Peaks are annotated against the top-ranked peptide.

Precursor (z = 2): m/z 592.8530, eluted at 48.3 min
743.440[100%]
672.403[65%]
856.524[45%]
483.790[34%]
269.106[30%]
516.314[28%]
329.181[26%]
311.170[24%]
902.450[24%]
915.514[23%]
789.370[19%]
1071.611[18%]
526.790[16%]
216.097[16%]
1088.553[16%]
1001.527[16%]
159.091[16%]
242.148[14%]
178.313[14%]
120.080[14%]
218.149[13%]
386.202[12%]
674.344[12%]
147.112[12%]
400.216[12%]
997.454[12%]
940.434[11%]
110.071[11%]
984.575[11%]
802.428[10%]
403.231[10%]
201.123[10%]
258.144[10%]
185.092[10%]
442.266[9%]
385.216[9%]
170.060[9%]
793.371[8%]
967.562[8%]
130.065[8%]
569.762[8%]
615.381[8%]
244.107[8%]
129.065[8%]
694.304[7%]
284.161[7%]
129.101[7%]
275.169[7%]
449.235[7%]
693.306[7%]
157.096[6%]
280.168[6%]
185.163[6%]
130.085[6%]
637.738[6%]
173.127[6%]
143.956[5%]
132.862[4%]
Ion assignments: y1 (147.112); y2 (275.169); y3 (403.231); y4 (516.314); y5 (615.381); y6 (672.403); y7 (743.440); y8 (856.524); y9 (984.575); y10 (1071.611); b2 (201.123); b3 (329.181); b4 (442.266); y1-H2O (129.101); y1-NH3 (130.085); y2-NH3 (258.144); y3-H2O (385.216); y3-NH3 (386.202); y9-NH3 (967.562); b3-H2O (311.170); a2 (173.127); AG internal (129.065); GV internal (157.096); SQ internal (216.097); QI internal (242.148); SQIA internal (400.216)
First choice: ISQIAGVLQQK (prob. 99%)
Chemical formula: C52H93N15O16
Precursor error: -0.9 ppm
Cleavages seen: 10 of 10
Order not shown by the fragments: none

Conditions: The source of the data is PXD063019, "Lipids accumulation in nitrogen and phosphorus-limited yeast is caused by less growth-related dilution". The study's record names Yarrowia lipolytica and Rhodotorula toruloides. Sample details: strain: IFO0880; material: cells; method: label-free data-dependent acquisition, Orbitrap Fusion Lumos. The protein sample was treated with trypsin for digestion. Fragmentation was carried out by HCD.